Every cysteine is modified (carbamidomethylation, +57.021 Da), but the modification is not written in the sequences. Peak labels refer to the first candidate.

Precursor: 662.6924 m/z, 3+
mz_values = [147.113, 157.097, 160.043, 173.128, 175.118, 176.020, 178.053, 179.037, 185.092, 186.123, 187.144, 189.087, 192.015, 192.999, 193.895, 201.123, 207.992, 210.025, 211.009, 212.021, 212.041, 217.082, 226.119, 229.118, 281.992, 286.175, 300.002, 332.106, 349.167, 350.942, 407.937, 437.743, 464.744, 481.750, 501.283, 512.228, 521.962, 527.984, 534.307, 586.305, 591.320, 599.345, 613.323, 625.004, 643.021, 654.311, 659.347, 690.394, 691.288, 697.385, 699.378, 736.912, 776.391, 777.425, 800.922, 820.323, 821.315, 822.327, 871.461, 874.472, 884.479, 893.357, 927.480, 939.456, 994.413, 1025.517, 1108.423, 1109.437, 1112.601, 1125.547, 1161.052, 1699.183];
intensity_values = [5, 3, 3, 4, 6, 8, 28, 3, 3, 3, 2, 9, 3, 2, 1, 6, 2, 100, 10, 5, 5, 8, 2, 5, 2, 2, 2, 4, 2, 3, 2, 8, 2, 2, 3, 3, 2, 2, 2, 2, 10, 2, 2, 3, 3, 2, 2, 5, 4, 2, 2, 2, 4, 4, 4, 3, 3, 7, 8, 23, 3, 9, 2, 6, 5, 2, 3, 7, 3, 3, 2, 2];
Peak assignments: 175.118 is y1 +R, 534.307 is y4 +PVY, 591.320 is y5 +G, 690.394 is y6 +V, 777.425 is y7 +S, 874.472 is y8 +P, 437.743 is y8++, 736.912 is y14++, 229.118 is b2 +VE, 699.378 is b7, 927.480 is b9 +ID, 1112.601 is b11 +GK, 201.123 is a2
Possible peptides:
* VEEGVKGIDGKPSVGPVYR (prob. 99%)
Mods: none | Chemical formula: C88H144N24O28 | Backbone bonds with an ion: 10 of 18

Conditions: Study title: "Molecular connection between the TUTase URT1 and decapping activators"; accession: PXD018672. Source organism: Arabidopsis thaliana. Digestion of the proteins employed trypsin.